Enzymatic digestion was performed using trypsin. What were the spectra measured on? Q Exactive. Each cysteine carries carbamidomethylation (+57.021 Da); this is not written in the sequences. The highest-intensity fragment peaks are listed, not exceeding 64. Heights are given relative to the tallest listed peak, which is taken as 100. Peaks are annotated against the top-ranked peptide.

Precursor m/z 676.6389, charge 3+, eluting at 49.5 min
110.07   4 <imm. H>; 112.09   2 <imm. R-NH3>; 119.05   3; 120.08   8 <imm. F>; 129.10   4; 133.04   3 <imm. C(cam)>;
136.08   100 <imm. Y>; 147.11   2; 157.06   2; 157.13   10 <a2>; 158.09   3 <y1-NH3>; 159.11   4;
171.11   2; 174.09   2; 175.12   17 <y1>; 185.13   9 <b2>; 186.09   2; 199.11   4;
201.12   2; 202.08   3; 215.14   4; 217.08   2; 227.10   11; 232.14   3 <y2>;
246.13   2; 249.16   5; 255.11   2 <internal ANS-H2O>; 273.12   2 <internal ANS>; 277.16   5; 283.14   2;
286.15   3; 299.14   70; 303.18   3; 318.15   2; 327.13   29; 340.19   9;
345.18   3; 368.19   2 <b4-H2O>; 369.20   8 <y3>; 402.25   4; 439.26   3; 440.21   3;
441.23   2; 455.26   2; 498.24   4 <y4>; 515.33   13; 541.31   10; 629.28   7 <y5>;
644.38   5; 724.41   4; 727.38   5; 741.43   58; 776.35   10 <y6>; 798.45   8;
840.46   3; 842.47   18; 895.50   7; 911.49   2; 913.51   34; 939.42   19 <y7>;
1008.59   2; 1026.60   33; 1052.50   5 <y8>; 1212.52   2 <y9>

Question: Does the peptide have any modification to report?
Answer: The answer is no.

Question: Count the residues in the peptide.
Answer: Residues: 17.

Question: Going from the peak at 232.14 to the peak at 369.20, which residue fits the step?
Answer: The match is histidine (H): gap 137.06, residue mass 137.06.

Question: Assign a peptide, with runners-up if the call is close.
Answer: LANSVDTDCIYFMEHGR
Estimated probability: 99%
Further peaks fit a co-eluting peptide: YYLATPEIVQR [z=2] - 303.18 -> y2; 327.13 -> b2; 402.25 -> y3; 515.33 -> y4; 644.38 -> y5; 741.43 -> y6; 842.47 -> y7; 913.51 -> y8; 1026.60 -> y9